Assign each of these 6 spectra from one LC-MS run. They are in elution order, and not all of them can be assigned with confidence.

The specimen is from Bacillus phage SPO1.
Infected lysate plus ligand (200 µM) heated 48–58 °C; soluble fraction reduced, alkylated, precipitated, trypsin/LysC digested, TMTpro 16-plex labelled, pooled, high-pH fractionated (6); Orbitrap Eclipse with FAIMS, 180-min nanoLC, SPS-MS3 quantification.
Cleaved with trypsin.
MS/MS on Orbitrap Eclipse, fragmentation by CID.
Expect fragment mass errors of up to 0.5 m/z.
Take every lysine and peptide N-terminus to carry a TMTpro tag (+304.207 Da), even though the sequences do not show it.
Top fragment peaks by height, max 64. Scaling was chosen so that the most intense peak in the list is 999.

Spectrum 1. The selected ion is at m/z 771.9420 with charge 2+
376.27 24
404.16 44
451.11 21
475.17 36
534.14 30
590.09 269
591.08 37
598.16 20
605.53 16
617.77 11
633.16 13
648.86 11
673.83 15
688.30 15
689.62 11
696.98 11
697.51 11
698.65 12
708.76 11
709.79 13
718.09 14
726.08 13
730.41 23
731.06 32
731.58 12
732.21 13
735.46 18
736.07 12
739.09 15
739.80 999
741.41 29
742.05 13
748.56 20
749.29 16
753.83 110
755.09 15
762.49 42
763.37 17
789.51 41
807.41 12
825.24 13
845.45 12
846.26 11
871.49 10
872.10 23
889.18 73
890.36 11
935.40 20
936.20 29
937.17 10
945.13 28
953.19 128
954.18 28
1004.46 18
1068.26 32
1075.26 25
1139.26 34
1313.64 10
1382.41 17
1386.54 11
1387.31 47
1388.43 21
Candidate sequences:
1. VAN(+0.98)QQVM(+15.99)K (confident, 98%)
Peak assignments:
y1+: 451.11
y5+: 953.19
y6+: 1068.26
y7+: 1139.26
b1+: 404.16
b2+: 475.17
b3+: 590.09
b6+: 945.13
y5-H2O+: 935.40
y5-NH3+: 936.20
b7-NH3+: 1075.26
b3+ 13C: 591.08
y5-NH3+ 13C: 937.17
y5+ 13C: 954.18

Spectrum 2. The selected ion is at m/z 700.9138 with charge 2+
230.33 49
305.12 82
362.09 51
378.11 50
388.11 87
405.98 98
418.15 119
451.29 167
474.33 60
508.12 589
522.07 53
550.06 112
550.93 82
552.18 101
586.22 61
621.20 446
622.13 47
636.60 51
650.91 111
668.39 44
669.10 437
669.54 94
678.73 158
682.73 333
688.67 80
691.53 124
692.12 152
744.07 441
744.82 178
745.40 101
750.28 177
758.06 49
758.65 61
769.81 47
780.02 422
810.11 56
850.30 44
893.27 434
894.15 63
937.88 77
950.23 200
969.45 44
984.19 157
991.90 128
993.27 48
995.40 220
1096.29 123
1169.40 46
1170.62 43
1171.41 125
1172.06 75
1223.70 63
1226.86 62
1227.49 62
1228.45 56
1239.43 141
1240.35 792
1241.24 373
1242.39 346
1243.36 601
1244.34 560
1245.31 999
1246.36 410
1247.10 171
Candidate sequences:
1. TGSTEIGK (confident, 98%)
Peak assignments:
y1+: 451.29
y2+: 508.12
y3+: 621.20
y4+: 750.28
y7+: 995.40
b1+: 405.98
b3+: 550.06
b6+: 893.27
b7+: 950.23
a1+: 378.11
a3+: 522.07
p-H2O++: 691.53
y3+ 13C: 622.13
b6+ 13C: 894.15

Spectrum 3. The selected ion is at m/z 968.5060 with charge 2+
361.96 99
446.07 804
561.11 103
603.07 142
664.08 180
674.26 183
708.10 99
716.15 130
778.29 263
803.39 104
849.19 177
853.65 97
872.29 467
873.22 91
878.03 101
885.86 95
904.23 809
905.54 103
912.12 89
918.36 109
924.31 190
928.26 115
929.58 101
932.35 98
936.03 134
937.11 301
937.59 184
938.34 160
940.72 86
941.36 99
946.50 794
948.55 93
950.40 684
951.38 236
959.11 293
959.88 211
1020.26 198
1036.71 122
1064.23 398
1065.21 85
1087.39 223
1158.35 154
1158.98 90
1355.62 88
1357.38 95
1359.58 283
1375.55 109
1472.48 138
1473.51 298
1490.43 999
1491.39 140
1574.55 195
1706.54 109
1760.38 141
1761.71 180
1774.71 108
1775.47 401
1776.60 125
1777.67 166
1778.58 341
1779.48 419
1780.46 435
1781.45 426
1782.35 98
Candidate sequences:
1. GTNSNANTPTLDSLAR (confident, 98%)
Peak assignments:
y4+: 446.07
y5+: 561.11
y6+: 674.26
y8+: 872.29
y10+: 1087.39
y11+: 1158.35
y13+: 1359.58
y14+: 1473.51
y15+: 1574.55
b1+: 361.96
b4+: 664.08
b5+: 778.29
b6+: 849.19
b8+: 1064.23
b11+: 1375.55
b12+: 1490.43
b15+: 1761.71
b12-H2O+: 1472.48
y8+ 13C: 873.22
b8+ 13C: 1065.21
b12+ 13C: 1491.39

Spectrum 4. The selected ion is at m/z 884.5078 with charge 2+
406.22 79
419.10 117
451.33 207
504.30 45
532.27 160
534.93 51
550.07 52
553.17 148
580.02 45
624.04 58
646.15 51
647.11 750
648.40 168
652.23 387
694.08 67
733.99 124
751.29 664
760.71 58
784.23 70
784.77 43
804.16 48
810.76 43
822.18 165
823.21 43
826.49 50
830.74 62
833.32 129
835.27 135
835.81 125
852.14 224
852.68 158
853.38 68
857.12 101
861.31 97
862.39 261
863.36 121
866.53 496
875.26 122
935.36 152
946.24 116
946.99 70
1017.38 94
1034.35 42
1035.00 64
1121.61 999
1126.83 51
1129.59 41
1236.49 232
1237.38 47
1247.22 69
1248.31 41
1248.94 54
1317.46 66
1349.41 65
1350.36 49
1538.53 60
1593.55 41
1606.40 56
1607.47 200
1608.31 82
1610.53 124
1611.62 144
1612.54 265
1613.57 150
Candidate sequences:
1. NLN(+0.98)SVLAGNEK (confident, 99%)
Peak assignments:
y1+: 451.33
y2+: 580.02
y3+: 694.08
y4+: 751.29
y5+: 822.18
y6+: 935.36
y7+: 1034.35
y8+: 1121.61
y9+: 1236.49
b1+: 419.10
b2+: 532.27
b3+: 647.11
b5+: 833.32
b6+: 946.24
b7+: 1017.38
b10+: 1317.46
y5-H2O+: 804.16
a2+: 504.30
p-H2O++: 875.26
y5+ 13C: 823.21
y9+ 13C: 1237.38

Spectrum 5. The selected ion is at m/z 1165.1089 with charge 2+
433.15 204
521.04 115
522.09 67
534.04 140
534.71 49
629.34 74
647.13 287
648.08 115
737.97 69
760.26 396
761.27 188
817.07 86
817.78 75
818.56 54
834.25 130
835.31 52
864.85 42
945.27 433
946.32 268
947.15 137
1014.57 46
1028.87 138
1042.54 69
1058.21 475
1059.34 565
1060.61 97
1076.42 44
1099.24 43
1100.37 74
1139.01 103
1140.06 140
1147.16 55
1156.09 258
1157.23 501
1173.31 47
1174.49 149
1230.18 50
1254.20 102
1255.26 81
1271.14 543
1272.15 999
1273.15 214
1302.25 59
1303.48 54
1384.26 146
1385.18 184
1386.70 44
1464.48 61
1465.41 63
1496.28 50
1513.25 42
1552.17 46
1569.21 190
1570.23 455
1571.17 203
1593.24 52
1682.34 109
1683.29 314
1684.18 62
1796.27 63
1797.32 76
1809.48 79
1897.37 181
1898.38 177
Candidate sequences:
1. QTLLGQIN(+0.98)GAYQSEQFAR (fairly confident, 95%)
Peak assignments:
y4+: 521.04
y9+: 1099.24
y11+: 1271.14
y12+: 1384.26
y15+: 1682.34
b1+: 433.15
b2+: 534.04
b3+: 647.13
b4+: 760.26
b5+: 817.07
b6+: 945.27
b7+: 1058.21
b8+: 1173.31
b11+: 1464.48
y11-NH3+: 1254.20
b3-H2O+: 629.34
b3+ 13C: 648.08
b4+ 13C: 761.27
b6+ 13C: 946.32
y11-NH3+ 13C: 1255.26
b11+ 13C: 1465.41

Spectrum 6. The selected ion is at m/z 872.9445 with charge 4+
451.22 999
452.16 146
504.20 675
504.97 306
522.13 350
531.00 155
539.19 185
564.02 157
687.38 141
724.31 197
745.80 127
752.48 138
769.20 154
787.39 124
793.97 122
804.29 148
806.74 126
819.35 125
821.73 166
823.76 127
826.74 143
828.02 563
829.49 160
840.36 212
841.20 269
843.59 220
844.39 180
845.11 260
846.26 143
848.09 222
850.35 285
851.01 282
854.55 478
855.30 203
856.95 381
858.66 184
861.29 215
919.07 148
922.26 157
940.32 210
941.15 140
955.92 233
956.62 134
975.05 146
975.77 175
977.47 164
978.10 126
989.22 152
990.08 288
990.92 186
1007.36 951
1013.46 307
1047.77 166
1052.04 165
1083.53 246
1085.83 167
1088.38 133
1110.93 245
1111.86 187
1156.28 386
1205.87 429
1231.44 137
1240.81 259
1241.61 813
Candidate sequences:
1. ANNYTGYTQGDYNLAFNVVAPGETTAK via the M+1 peak (leaning, 75%)
2. ANNYTGYTQGDYNLAFN(+0.98)VVAPGETTAK (doubtful, 5%)
Either deamidation, or the instrument picked a heavier isotope.
Peak assignments for the leading candidate:
y1+: 451.22
y2+: 522.13
y4+: 724.31
y7+: 1007.36
y14++: 861.29
y18++: 1085.83
b7+: 1088.38
b14++: 940.32
b15++: 975.77
b18++: 1156.28
b19++: 1205.87
b5-H2O+: 850.35
y2-H2O+ or y7++: 504.20
y1+ 13C: 452.16